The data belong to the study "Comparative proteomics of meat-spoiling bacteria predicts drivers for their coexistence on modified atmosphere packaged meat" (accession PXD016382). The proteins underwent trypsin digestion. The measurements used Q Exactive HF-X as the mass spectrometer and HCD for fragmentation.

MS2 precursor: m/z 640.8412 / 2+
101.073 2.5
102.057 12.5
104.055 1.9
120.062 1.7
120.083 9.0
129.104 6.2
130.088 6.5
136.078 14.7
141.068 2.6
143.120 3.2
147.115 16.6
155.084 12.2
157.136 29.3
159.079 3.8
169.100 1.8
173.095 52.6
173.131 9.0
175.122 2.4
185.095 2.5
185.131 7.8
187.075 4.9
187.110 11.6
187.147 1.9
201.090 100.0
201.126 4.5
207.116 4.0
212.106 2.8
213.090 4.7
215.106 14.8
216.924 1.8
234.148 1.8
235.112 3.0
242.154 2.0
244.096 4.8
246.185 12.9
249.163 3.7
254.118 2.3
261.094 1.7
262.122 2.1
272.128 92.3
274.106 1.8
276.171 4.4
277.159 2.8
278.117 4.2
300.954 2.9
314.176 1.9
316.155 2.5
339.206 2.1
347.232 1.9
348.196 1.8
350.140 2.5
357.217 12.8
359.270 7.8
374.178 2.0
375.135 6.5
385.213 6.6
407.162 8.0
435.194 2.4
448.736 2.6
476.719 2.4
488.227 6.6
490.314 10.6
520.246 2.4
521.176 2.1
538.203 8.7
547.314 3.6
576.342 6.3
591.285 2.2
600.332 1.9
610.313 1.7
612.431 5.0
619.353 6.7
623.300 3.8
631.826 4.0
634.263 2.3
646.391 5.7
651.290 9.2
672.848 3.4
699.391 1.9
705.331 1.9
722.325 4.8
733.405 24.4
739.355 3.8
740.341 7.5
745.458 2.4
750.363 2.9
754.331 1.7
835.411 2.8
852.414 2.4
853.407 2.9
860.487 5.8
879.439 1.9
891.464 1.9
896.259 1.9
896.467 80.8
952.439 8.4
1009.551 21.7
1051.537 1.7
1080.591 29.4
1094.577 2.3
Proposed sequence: AEAIYNEMIVK
How sure: high
Formula: C57H93N13O18S
Calculated mass: 1279.6482 Da
Share of listed intensity explained: 71%
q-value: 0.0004
Annotation:
* 102.057 = E immonium
* 104.055 = M immonium
* 129.104 = y1-H2O
* 130.088 = y1-NH3
* 136.078 = Y immonium
* 147.115 = y1
* 157.136 = internal AI-CO
* 173.095 = a2
* 185.131 = internal AI
* 201.090 = b2
* 244.096 = internal NE
* 246.185 = y2
* 249.163 = internal IY-CO
* 254.118 = b3-H2O
* 261.094 = internal EM
* 272.128 = b3
* 277.159 = internal IY
* 278.117 = internal YN
* 314.176 = internal EAI
* 348.196 = internal AIY
* 357.217 = a4
* 359.270 = y3
* 374.178 = internal EMI
* 385.213 = b4
* 407.162 = internal YNE
* 448.736 = y7++
* 488.227 = internal NEMI
* 490.314 = y4
* 520.246 = internal IYNE
* 538.203 = internal YNEM
* 619.353 = y5
* 733.405 = y6
* 879.439 = y7-NH3
* 896.467 = y7
* 1009.551 = y8
* 1080.591 = y9